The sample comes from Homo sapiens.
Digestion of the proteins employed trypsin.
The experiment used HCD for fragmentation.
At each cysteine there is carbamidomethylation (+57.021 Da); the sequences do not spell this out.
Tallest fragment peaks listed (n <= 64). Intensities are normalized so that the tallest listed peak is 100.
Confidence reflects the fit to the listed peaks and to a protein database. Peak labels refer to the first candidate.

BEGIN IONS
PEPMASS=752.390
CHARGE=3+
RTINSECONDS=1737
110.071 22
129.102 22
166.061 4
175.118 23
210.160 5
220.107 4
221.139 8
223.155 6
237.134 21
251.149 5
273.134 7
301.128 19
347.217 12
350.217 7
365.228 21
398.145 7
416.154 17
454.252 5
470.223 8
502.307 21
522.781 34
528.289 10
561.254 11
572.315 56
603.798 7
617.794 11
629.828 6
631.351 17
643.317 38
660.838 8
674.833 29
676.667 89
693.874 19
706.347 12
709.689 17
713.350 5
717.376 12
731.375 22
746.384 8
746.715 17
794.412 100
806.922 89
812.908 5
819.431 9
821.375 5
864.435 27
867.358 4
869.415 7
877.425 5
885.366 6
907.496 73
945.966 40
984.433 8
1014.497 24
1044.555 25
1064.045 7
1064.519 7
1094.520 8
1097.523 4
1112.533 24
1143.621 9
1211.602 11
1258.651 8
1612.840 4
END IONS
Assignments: 175.118 [y1 +R], 502.307 [y4 +AQK], 631.351 [y5 +E], 794.412 [y6 +Y], 907.496 [y7 +I], 454.252 [y7(2+)], 1044.555 [y8 +H], 522.781 [y8(2+)], 1143.621 [y9 +V], 572.315 [y9(2+)], 1258.651 [y10 +D], 629.828 [y10(2+)], 693.874 [y11(2+) +K], 1612.840 [y13 +PE], 806.922 [y13(2+)], 864.435 [y14(2+) +D], 945.966 [y15(2+) +Y], 1014.497 [y16(2+) +H], 676.667 [y16(3+)], 709.689 [y17(3+) +V], 365.228 [b3 +KVH], 528.289 [b4 +Y], 643.317 [b5 +D], 869.415 [b7 +PE], 1112.533 [b9 +KD], 1211.602 [b10 +V], 674.833 [b11(2+) +H], 731.375 [b12(2+) +I], 812.908 [b13(2+) +Y], 877.425 [b14(2+) +E], 210.160 [b2-18], 347.217 [b3-18], 1094.520 [b9-18], 746.384 [parent-18(3+)], 746.715 [parent-17(3+)], 223.155 [int. HI-28], 237.134 [int. VH], 251.149 [int. HI], 273.134 [int. HY-28], 301.128 [int. HY], 350.217 [int. VHI], 416.154 [int. HYD], 470.223 [int. DPEK], 706.347 [int. PEKDVH], 110.071 [imm. H]
Best candidate: KVHYDPEKDVHIYEAQKR (99%)
Modifications: none | Formula: C101H155N29O30 | Bonds covered: 14 of 17 | Protein: Protein N-lysine methyltransferase METTL21A (METTL21A, Q8WXB1) | Residues: 195-212 | Organism: Homo sapiens | Order not fixed by the main ion series: P6-E7, A15-K17